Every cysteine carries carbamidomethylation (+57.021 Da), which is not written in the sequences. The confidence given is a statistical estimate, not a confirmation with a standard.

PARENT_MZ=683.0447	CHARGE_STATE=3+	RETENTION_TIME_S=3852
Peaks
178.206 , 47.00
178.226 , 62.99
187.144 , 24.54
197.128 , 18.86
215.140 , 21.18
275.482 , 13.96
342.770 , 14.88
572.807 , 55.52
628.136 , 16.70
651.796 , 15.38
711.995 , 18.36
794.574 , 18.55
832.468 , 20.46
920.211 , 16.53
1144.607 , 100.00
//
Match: LTLDTIFVPNTGK[GG]K[GG]SGK
Estimated confidence: 30%
Measured neutral mass: 2046.112 Da
What each peak is: 187.14 = a(2), 197.13 = b(2)-H2O, 215.14 = b(2), 572.81 = y(9)++, 832.47 = y(6), 1144.61 = y(9)

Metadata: Species sampled: Homo sapiens. The sample: strain: HEK293T; material: cells; genotype: mysterin RING finger mutant (H4014N) overexpression; extract: K-ε-GG ubiquitin remnant peptide enrichment. Proteins were subjected to digestion with trypsin. How were the spectra acquired? On Orbitrap Fusion Lumos, using HCD.